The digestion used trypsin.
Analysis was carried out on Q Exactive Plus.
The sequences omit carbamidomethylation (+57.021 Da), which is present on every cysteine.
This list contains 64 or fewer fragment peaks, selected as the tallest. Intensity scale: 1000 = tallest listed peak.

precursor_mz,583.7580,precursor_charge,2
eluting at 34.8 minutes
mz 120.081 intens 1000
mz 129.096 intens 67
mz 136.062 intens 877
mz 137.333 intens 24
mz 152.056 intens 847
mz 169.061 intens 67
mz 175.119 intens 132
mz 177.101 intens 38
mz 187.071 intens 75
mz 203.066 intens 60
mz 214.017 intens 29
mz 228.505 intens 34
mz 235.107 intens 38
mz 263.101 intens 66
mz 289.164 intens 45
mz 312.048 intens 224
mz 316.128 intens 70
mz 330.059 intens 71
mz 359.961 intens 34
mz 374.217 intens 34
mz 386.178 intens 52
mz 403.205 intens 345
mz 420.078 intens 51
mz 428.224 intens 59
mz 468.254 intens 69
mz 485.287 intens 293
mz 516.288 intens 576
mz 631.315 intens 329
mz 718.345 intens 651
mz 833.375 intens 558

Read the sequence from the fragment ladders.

A precursor at m/z 583.7580 with charge 2+ means a neutral mass of 1165.501 Da.

The y series is read from the C-terminus and starts from water plus a proton (19.018):
y1 175.119: +156.101 = R
y2 289.164: +114.045 = N
y3 403.205: +114.041 = N
y4 516.288: +113.083 = L/I
y5 631.315: +115.027 = D
y6 718.345: +87.030 = S
y7 833.375: +115.030 = D
Gap from the last y ion to MH+: 333.13 = tentatively F + W, or M(+15.99) + W, order unknown

Combined: [333.13]DSDLNNR. These steps give only the mass of each gap. L = Leu or Ile.

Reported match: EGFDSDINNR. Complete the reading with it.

EGF weighs 333.132, for the gap of 333.13.
Peptide mass: 1165.500 Da (calculated).

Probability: 0.99
Ion assignments: immonium F (120.081), y6 (718.345), y4 (516.288), y7 (833.375), y3 (403.205), y5 (631.315), y1 (175.119), b2 (187.071), b3-H2O (316.128), b2-H2O (169.061), int FD (263.101), int DS (203.066), y3-NH3 (386.178), y2 (289.164), int FD-CO (235.107)